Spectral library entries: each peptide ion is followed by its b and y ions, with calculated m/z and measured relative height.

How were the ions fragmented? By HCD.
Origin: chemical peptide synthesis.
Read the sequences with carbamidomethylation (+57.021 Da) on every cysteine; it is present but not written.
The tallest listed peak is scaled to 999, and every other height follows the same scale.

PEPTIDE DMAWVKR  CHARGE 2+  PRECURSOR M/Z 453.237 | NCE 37
659.399	999 y5
588.362	751 y4
402.282	596 y3
175.119	520 y1
247.075	450 b2
303.214	209 y2
294.684	130 y4(2+)
330.203	113 y5(2+)
318.112	79 b3
790.439	22 y6
395.723	16 y6(2+)
504.191	13 b4

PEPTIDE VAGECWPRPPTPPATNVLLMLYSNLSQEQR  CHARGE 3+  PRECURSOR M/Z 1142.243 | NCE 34
1124.533	999 y9
961.470	903 y8
647.311	582 y5
1237.617	561 y10
1368.658	507 y11
874.438	388 y7
303.178	360 y2
915.951	345 b17(2+)
1251.594	322 b11
866.417	298 b16(2+)
432.220	273 y3
1481.742	254 y12
175.119	252 y1
560.279	214 y4
760.395	213 y6
956.441	198 b8
703.287	182 b6
972.493	179 b18(2+)
481.239	139 y8(2+)
1594.826	134 y13
1029.036	120 b19(2+)
357.177	117 b4
228.134	101 b3
517.208	91 b5
171.113	85 b2
809.396	80 b15(2+)
1361.721	61 y24(2+)
1094.556	52 b20(2+)
758.872	46 b14(2+)
1516.737	36 b14
1087.567	34 y19(2+)
723.353	25 b13(2+)

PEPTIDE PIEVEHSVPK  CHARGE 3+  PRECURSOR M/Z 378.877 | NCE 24
244.166	999 y2
519.285	722 y9(2+)
462.743	663 y8(2+)
396.698	438 b7(2+)
430.266	370 y4
353.182	297 b6(2+)
446.232	292 b8(2+)
147.113	283 y1
211.144	268 b2
795.436	255 y7
398.222	235 y7(2+)
696.367	219 y6
567.325	206 y5
284.166	189 y5(2+)
340.187	173 b3
439.255	161 b4
568.298	159 b5
891.457	128 b8
924.479	110 y8
348.687	79 y6(2+)
343.234	74 y3
792.389	46 b7
705.357	25 b6
494.759	21 b9(2+)

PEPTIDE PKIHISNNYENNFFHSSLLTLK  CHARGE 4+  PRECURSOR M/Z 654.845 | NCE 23
775.404	999 y13(2+)
710.883	554 y12(2+)
534.285	458 b9(2+)
452.754	447 b8(2+)
598.807	321 b10(2+)
786.384	313 b13(2+)
786.394	313 b20(3+)
856.936	313 y14(2+)
619.301	302 b15(3+)
859.918	258 b14(2+)
797.741	244 y20(3+)
761.477	227 y7
714.360	223 y18(3+)
1014.495	218 y17(2+)
147.113	211 y1
913.957	202 y15(2+)
760.047	176 y19(3+)
1045.604	156 y9
395.732	153 b7(2+)
898.536	153 y8
573.614	150 b14(3+)
226.155	143 b2
571.626	121 y14(3+)
449.771	120 y8(2+)
712.849	110 b12(2+)
589.382	109 b5
970.979	109 y16(2+)
295.195	108 b5(2+)
677.322	98 b17(3+)
609.641	96 y15(3+)
338.711	89 b6(2+)
476.298	82 b4

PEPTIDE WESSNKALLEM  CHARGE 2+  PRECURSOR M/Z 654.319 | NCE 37
150.058	999 y1
316.129	578 b2
916.452	433 b8
803.368	358 b7
992.508	299 y9
604.236	164 b5
279.101	153 y2
732.331	109 b6
704.401	106 y6
403.161	93 b3

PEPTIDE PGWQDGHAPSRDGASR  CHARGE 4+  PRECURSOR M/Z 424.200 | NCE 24
423.215	999 y8(2+)
532.914	879 y15(3+)
458.733	671 y9(2+)
370.851	456 y11(3+)
389.667	354 b7(2+)
513.906	248 y14(3+)
677.316	241 y13(2+)
613.287	240 y12(2+)
584.246	175 b5
555.774	156 y11(2+)
425.186	145 b8(2+)
435.530	143 b12(3+)
351.844	130 y10(3+)
155.081	82 b2
451.880	78 y13(3+)
409.194	48 y12(3+)
469.219	42 b4
641.268	32 b6
341.161	31 b3
505.237	24 y5
175.119	23 y1
778.327	23 b7
282.479	13 y8(3+)
517.228	8 b10(2+)
262.151	7 y2
374.688	6 y7(2+)

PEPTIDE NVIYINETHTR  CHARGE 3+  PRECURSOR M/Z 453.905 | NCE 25
573.799	999 y9(2+)
517.257	730 y8(2+)
757.359	560 y6
214.119	474 b2
435.725	386 y7(2+)
870.443	371 y7
379.183	157 y6(2+)
514.273	142 y4
643.316	121 y5
413.226	106 y3
1033.506	81 y8
327.203	75 b3
276.167	62 y2
175.119	54 y1
623.333	31 y10(2+)
257.640	24 y4(2+)
322.162	9 y5(2+)
207.116	8 y3(2+)
490.266	5 b4

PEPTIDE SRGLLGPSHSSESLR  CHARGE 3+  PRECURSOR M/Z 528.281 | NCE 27
678.342	999 y6
528.757	566 y10(2+)
408.204	515 y7(2+)
768.436	463 b8
591.310	459 y5
453.251	433 b9(2+)
496.767	386 b10(2+)
584.352	372 b6
815.401	165 y7
500.246	153 y9(2+)
527.330	137 b5
902.433	136 y8
670.352	96 y13(2+)
375.235	94 y3
604.805	84 b12(2+)
175.119	79 y1
648.321	78 b13(2+)
504.278	69 y4
414.246	49 b4
540.283	40 b11(2+)
341.206	28 b7(2+)
244.140	28 b2
296.158	26 y5(2+)
1056.507	24 y10
704.863	23 b14(2+)
585.299	19 y11(2+)
905.495	16 b9
384.722	15 b8(2+)

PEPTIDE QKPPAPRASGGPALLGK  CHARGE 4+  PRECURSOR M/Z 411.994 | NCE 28
204.134	999 y2
524.288	961 b11(2+)
562.333	913 y12(2+)
317.218	909 y3
430.302	607 y4
501.340	604 y5
147.113	578 y1
463.605	275 y15(3+)
646.378	241 y14(2+)
299.700	240 y6(2+)
382.212	155 b12(3+)
694.904	135 y15(2+)
608.333	131 b13(2+)
159.113	75 y3(2+)
257.161	72 b2
597.851	70 y13(2+)
431.254	67 y14(3+)
215.655	63 y4(2+)
598.392	63 y6
405.891	60 b13(3+)

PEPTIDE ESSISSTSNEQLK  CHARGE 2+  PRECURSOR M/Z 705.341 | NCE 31
993.485	999 y9
906.453	384 y8
819.421	231 y7
718.373	166 y6
304.114	132 b3
1106.569	108 y10
147.113	72 y1
217.082	71 b2
631.341	67 y5
1193.601	66 y11
388.255	50 y3
517.298	43 y4
260.197	37 y2
417.198	20 b4
893.385	16 b9